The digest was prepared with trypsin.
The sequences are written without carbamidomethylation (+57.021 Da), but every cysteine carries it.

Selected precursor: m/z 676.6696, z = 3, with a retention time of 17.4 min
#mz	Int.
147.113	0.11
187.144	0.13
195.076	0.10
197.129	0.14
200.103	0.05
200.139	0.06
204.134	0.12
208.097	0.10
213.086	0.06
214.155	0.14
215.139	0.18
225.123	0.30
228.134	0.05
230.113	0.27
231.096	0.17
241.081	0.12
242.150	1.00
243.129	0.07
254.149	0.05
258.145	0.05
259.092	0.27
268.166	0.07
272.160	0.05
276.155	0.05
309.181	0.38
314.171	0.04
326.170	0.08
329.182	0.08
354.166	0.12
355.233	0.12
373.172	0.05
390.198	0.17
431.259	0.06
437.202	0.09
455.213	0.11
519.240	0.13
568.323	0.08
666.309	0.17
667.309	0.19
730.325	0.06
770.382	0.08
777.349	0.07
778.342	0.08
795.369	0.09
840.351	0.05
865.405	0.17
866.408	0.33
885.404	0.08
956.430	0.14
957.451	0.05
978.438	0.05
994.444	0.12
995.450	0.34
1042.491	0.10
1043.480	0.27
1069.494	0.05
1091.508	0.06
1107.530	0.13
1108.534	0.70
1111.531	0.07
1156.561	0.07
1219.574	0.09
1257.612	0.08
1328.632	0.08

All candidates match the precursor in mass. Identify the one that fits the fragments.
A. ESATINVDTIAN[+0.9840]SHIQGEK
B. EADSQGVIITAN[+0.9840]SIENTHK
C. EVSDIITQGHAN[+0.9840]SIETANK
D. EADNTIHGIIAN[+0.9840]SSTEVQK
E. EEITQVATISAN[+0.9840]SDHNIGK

The peptide is EEITQVATISAN[+0.9840]SDHNIGK (E). The counts of b and y ions that match are 2 for A, 1 for B, 1 for C, 1 for D and 12 for E.

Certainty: high, 98%
Identified fragments: {"y1": 147.11, "y2": 204.13, "y4": 431.26, "y5": 568.32, "y7": 770.38, "y8": 885.40, "y9": 956.43, "y10": 1043.48, "y11": 1156.56, "y12": 1257.61, "y13": 1328.63, "b2": 259.09, "y5-NH3^2": 276.16, "y6-NH3": 666.31, "b2-H2O": 241.08, "b3-H2O": 354.17, "b4-H2O": 455.21, "a2": 231.10, "VAT-H2O internal": 254.15, "VAT internal": 272.16, "TQV internal": 329.18}